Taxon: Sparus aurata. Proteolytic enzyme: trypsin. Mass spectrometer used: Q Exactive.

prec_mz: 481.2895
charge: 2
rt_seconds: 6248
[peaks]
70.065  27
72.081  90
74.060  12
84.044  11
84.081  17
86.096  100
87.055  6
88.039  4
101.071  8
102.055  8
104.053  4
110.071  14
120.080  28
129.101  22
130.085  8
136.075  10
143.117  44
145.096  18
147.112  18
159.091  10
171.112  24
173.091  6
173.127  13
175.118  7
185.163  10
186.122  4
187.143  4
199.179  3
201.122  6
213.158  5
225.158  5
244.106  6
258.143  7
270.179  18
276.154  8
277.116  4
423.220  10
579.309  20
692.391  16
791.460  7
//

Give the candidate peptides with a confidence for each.
GLVLGVFEK (0.99)

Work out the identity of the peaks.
{"147.112": "y1", "276.154": "y2", "423.220": "y3", "579.309": "y5", "692.391": "y6", "791.460": "y7", "171.112": "b2", "270.179": "b3", "129.101": "y1-H2O", "130.085": "y1-NH3", "258.143": "y2-H2O", "143.117": "a2", "185.163": "internal LV-CO", "213.158": "internal LV", "277.116": "internal FE", "72.081": "immonium V", "84.044": "immonium E-H2O", "84.081": "immonium K-NH3", "86.096": "immonium L/I", "102.055": "immonium E", "120.080": "immonium F"}

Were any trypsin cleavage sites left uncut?
None.

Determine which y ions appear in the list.
y1, y2, y3, y5, y6 and y7.

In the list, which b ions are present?
b2 and b3.